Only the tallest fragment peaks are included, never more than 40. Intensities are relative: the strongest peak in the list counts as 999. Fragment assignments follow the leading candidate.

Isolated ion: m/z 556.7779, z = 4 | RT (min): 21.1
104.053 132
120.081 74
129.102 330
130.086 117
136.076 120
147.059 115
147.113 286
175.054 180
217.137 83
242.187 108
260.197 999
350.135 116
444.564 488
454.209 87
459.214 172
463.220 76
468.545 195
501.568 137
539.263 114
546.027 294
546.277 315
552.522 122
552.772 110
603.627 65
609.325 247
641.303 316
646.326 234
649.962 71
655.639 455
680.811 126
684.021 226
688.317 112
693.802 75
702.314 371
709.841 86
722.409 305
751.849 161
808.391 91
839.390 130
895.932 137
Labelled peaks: 104.05 = imm(M), 120.08 = imm(F), 129.10 = y1-H2O, 130.09 = y1-NH3, 136.08 = imm(Y), 147.06 = a1, 147.11 = y1, 175.05 = b1, 242.19 = y2-H2O, 260.20 = y2, 350.14 = int. YAD, 463.22 = int. LYAD, 468.55 = b11 3+, 501.57 = b12 3+, 539.26 = b13 3+, 552.52 = parent-NH3 4+, 552.77 = parent-NH3 4+ M+1, 603.63 = y15 3+, 609.33 = y5, 646.33 = y16 3+, 655.64 = b16 3+, 684.02 = y17 3+, 693.80 = b11-NH3 2+, 702.31 = b11 2+, 709.84 = y12 2+, 722.41 = y6, 751.85 = b12 2+, 808.39 = b13 2+, 895.93 = y15-H2O 2+
Best candidate: [+43.0058]-MLKDKFNEC[+57.0215]GHVLYADIK
Probability correct: 99%
PTMs: carbamylation on the N-terminus and carbamidomethylation on C9; Chemical formula: C98H154N26O29S2; Calculated mass: 2223.0816 Da; Intensity explained: 72%; Source protein: Heterogeneous nuclear ribonucleoprotein M (HNRNPM, P52272); Residues: 668-685; Measured neutral mass: 2223.082 Da

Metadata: Biological source: Homo sapiens. The sample: clinical group: histologically normal; time: fetal; material: ovary; extract: basic reversed-phase peptide fractionation; method: basic reversed-phase fractionation, LTQ Orbitrap Velos; fraction: 22. Digestion protease: trypsin. Which fragmentation method? HCD.